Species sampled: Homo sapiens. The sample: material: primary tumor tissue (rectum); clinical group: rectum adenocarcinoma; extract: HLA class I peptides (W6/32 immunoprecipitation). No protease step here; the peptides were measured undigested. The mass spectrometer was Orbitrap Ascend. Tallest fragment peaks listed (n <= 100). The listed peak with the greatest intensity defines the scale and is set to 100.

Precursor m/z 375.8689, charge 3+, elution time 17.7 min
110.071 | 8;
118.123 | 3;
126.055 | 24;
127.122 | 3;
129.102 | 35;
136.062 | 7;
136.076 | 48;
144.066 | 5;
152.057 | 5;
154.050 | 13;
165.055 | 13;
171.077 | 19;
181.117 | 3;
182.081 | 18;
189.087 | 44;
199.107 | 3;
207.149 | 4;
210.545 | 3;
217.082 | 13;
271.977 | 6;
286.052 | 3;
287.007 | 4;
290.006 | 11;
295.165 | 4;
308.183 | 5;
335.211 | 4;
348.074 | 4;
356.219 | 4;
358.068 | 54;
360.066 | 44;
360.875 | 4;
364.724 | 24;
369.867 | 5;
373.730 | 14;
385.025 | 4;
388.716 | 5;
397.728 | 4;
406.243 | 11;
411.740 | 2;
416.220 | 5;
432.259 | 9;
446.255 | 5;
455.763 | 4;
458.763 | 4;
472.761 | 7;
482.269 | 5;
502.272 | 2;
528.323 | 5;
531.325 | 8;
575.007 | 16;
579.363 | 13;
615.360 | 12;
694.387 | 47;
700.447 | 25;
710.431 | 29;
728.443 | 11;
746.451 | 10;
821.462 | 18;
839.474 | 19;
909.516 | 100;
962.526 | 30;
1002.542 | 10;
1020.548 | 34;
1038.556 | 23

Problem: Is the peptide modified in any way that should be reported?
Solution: None to report.

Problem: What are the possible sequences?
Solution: SESKDRKLY
Confidence: secure, 99%

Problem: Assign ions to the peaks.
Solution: 136.076 Y immonium | 182.081 y1 | 189.087 a2 | 217.082 b2 | 295.165 y2 | 369.867 precursor-H2O+++ | 416.220 b7++ | 446.255 y7-H2O++ | 472.761 b8++ | 528.323 KDRK internal | 579.363 y4 | 694.387 y5 | 909.516 y7 | 1020.548 y8-H2O | 1038.556 y8

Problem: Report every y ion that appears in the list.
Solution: y1, y2, y4, y5, y7 and y8.

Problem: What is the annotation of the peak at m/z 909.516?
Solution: At m/z 909.516: y7, corresponding to the last 7 residues (SKDRKLY), charge 1+.